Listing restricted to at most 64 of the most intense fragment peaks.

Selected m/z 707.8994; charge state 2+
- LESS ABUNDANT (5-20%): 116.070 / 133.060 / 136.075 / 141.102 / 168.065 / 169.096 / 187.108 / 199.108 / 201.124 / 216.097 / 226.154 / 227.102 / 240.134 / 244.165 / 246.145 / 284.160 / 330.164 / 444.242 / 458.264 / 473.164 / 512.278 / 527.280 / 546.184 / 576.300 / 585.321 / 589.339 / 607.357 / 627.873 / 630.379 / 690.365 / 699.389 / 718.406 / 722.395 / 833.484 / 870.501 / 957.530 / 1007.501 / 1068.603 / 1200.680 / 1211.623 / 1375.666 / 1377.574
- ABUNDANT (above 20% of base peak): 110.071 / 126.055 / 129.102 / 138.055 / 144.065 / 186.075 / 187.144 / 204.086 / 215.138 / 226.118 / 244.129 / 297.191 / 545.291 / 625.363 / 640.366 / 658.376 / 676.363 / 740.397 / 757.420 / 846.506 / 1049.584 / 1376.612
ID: TIDKSIPAKNTLN (0.99)
PTMs: none | Error: +1.1 ppm | Matched intensity: 35% | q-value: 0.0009 | Stretches of unproven order: T1-I2, P7-N10
Ions assigned: y1 133.06; a2 187.14; b2 215.14; y2 246.15; int PAK 297.19; b3 330.16; int IDKS 444.24; b4 458.26; int PAKNT 512.28; b5-H2O 527.28; b5 545.29; b11++ 585.32; int PAKNTL 625.36; a6 630.38; b6-H2O 640.37; b6 658.38; parent-NH3++ 699.39; y7-NH3 740.40; y7 757.42; y8 870.50; y9 957.53; b10 1068.60

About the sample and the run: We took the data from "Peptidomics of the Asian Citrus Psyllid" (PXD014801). The sample under study is from Diaphorina citri. There was no protease digestion in this experiment. Run on Orbitrap Fusion Lumos.